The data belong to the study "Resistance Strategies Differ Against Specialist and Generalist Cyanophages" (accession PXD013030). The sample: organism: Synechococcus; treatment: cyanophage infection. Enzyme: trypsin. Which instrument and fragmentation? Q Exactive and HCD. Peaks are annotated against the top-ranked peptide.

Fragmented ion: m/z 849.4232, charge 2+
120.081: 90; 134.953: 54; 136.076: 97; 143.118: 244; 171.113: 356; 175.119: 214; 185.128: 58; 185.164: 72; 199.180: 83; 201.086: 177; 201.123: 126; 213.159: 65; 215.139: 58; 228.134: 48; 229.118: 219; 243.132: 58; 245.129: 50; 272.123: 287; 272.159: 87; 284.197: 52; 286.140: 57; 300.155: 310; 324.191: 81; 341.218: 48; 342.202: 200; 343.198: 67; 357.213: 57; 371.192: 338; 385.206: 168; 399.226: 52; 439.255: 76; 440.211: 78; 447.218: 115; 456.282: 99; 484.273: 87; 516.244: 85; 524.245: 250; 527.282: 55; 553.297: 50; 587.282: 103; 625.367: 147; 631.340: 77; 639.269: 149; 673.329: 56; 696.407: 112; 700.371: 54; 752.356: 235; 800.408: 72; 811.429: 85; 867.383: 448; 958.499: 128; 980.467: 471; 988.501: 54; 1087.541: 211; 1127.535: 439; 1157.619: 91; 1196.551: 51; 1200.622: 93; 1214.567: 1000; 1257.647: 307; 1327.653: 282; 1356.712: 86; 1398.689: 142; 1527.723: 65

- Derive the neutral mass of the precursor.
  From (m/z − 1.00728) × 2 we get 1696.832 Da.

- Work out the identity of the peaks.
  {"y1+ +R": 175.12, "y4+ +SFD": 524.25, "y5+ +D": 639.27, "y6+ +I": 752.36, "y7+ +D": 867.38, "y8+ +I": 980.47, "y9+ +F": 1127.54, "y10+ +S": 1214.57, "y11+ +L": 1327.65, "y12+ +A": 1398.69, "y13+ +E": 1527.72, "b2+ +VA": 171.11, "b3+ +E": 300.16, "b4+ +A": 371.19, "b5+ +L": 484.27, "y10-H2O+": 1196.55, "b6-H2O+": 553.30, "b7-H2O+": 700.37, "a2+": 143.12, "a3+": 272.16, "a4+": 343.20, "a5+": 456.28, "internal AL": 185.13, "internal AE": 201.09, "internal LS": 201.12, "internal ID": 229.12, "internal AEA": 272.12, "internal IDI": 342.20, "internal AEAL": 385.21, "imm. F": 120.08}

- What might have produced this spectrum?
  VAEALSFIDIDSFDR
Confidence: high, 99%
Runners-up: none found

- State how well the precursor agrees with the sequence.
  We calculate m/z 849.4227, so the error is +0.6 ppm.